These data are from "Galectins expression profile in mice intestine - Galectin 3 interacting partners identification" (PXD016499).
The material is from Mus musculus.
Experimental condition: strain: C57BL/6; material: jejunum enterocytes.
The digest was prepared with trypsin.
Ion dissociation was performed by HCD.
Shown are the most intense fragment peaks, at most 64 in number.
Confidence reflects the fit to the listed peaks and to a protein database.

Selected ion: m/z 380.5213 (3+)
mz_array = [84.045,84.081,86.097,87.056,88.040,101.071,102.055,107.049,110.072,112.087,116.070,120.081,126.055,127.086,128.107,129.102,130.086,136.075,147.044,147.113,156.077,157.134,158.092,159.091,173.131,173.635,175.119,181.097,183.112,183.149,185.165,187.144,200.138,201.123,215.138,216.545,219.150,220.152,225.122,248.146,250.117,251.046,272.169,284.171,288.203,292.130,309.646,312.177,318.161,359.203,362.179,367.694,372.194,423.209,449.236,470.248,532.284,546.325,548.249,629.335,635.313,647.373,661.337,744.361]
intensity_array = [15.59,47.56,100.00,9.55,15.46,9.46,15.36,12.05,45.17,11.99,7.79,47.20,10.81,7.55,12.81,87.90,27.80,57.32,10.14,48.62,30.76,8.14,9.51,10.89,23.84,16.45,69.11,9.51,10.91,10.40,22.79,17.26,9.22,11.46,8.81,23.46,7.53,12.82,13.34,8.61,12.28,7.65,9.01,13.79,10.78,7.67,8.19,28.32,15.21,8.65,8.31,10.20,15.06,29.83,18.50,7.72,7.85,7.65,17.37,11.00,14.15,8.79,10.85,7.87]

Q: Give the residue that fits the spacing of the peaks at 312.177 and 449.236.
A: Gap: 137.059 | Match: histidine (H) | Residue mass: 137.059

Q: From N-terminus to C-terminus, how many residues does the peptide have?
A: The peptide has 8 residues.

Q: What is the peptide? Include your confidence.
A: NYQVWHHR
Confidence in the match: 99%

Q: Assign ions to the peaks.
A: 175.12 (y1), 312.18 (y2), 449.24 (y3), 225.12 (y3^2+), 635.31 (y4), 318.16 (y4^2+), 367.69 (y5^2+), 158.09 (y1-17), 309.65 (y4-17^2+), 423.21 (y6-17^2+), 87.06 (a1), 250.12 (a2), 84.05 (imm(Q-17)), 101.07 (imm(Q)), 110.07 (imm(H)), 112.09 (imm(R-17)), 136.08 (imm(Y)), 159.09 (imm(W))

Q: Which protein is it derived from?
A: Protein farnesyltransferase/geranylgeranyltransferase type-1 subunit alpha (Fnta, Q61239), residues 165 to 172.

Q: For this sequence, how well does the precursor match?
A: From the calculated m/z, 380.5213, an error of 0.0 ppm follows.

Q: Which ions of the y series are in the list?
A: y1, y2, y3, y4 and y5.